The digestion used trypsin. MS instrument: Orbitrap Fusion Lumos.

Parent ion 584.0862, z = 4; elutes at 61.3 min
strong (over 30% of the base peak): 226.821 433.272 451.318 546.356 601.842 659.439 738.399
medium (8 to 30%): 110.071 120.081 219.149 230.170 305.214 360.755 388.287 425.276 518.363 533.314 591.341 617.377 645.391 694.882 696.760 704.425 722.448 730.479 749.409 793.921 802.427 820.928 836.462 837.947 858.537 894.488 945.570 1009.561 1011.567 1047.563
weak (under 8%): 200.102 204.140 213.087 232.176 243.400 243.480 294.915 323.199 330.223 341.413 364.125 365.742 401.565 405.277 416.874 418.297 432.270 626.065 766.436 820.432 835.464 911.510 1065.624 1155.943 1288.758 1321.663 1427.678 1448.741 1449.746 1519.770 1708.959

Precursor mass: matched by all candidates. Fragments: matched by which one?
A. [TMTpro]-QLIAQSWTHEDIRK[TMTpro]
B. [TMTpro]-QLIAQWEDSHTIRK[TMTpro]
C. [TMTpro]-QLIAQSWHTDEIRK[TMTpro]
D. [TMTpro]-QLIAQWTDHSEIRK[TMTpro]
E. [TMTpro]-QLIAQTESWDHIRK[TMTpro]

Candidate C, [TMTpro]-QLIAQSWHTDEIRK[TMTpro]. Matched b and y ions: 15 for A, 11 for B, 18 for C, 12 for D and 11 for E.

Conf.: secure, 99%
Fragment matches: 546.36 = b2; 433.27 = b1; 601.84 = y7(2+); 738.40 = y9(2+); 451.32 = y1; 659.44 = b3; 533.31 = y6(2+); 837.95 = y11(2+); 305.21 = tag ion; 360.76 = y3(2+); 110.07 = imm H; 694.88 = y8(2+); 730.48 = b4; 802.43 = y10(2+); 518.36 = a2; 793.92 = y10-NH3(2+); 945.57 = b6; 425.28 = y4(2+); 894.49 = y12(2+); 858.54 = b5; 1065.62 = y6; 405.28 = a1; 200.10 = int AQ; 401.57 = y7(3+)
Probably mixed in: [TMTpro]-AGGTIMFSNNK[TMTpro] (3+), giving 591.34 = b4; 704.43 = b5; 766.44 = y4; 835.46 = b6